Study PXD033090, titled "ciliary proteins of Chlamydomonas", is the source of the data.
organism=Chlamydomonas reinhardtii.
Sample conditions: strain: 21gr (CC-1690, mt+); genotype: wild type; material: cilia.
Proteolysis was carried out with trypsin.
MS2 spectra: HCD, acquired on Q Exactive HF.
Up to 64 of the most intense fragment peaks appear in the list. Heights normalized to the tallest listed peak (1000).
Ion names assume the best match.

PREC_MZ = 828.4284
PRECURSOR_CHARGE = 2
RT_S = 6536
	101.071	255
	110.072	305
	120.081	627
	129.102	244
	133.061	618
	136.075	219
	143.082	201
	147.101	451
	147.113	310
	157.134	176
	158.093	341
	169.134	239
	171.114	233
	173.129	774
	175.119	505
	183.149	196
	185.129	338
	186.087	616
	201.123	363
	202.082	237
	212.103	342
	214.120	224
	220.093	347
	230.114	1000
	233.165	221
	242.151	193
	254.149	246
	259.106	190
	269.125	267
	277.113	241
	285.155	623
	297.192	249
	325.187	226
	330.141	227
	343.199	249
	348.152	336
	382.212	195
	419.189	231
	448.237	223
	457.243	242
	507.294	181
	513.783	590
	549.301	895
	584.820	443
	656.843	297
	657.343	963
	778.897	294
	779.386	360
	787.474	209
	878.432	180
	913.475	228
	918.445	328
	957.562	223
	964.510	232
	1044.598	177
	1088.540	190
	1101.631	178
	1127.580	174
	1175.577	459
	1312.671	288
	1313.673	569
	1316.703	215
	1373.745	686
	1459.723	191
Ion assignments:
  175.119 y1 +R
  918.445 y8
  1088.540 y10 +GI
  1175.577 y11 +S
  1459.723 y15
  778.897 y16^2 +P
  254.149 b3 +VPG
  158.093 y1-NH3
  169.134 a2
Shortlist:
- VPGGGISGISWEGNGLR (fairly high)
PTMs: none | Molecular formula: C72H114N22O23 | Precursor error: -0.3 ppm | Backbone bonds with an ion: 7 of 16 | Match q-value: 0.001 | Source protein: Intraflagellar transport protein 121 (CHLRE_11g475000v5, A8JFR3) | Residues: 305-321 | Species: Chlamydomonas reinhardtii | Neutral mass: 1654.842 Da